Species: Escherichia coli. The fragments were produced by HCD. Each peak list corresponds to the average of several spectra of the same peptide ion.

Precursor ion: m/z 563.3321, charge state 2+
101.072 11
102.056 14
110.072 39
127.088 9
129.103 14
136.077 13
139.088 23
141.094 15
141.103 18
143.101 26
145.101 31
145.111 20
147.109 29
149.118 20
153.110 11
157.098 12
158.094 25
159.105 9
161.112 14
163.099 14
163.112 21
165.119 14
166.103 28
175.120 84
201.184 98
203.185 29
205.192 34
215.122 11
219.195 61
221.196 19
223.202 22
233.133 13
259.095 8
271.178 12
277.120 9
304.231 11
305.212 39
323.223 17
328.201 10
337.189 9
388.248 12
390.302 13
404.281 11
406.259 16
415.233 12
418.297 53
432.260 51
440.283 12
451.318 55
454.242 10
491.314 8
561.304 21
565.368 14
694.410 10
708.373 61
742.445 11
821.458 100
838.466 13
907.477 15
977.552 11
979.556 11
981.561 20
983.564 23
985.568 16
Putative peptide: [iTRAQ8plex]-IFESGLR
Reliability: confident, 99%
Molecular formula: C44[13C]7H84N13[15N]O14 | Theoretical neutral mass: 1124.6497 Da | Matched intensity: 29% | Backbone bonds with an ion: 5 of 6 | Taxon: Escherichia coli
Ions assigned:
102.056  imm. E
158.094  y1-NH3
175.120  y1
271.178  y2-NH3
305.212  intact tag
328.201  y3-NH3
390.302  a1
415.233  y4-NH3
418.297  b1
432.260  y4
561.304  y5
565.368  b2
694.410  b3
708.373  y6
838.466  b5